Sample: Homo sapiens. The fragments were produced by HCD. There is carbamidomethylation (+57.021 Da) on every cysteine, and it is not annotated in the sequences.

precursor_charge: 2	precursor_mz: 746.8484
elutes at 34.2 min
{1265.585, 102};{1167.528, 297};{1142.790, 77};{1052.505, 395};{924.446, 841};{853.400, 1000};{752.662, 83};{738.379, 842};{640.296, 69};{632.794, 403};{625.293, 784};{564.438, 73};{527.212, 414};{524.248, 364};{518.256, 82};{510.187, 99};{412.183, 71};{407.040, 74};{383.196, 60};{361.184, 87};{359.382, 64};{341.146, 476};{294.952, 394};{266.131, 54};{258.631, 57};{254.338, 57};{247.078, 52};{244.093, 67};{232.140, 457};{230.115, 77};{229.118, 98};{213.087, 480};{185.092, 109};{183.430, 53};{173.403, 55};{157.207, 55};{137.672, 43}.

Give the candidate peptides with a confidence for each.
#1 IDPDQADITYEGR [99%]

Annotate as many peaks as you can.
y2 +GR 232.140, y3 +E 361.184, y4 +Y 524.248, y5 +T 625.293, y6 +I 738.379, y7 +D 853.400, y8 +A 924.446, y9 +Q 1052.505, y10 +D 1167.528, y11 2+ +P 632.794, b2 +ID 229.118, b6 640.296, internal-DP-CO 185.092, internal-DP 213.087, internal-DQ 244.093, internal-PDQ 341.146, internal-PDQA 412.183, internal-PDQAD 527.212

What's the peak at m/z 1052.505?
The peak at m/z 1052.505 is assigned to y9, which represents the last 9 residues (QADITYEGR), charge 1+.

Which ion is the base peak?
The ion y7 accounts for m/z 853.400: the last 7 residues (DITYEGR), charge 1+.

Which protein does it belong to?
Golgi-associated PDZ and coiled-coil motif-containing protein (GOPC, Q9HD26), residues 55 to 67.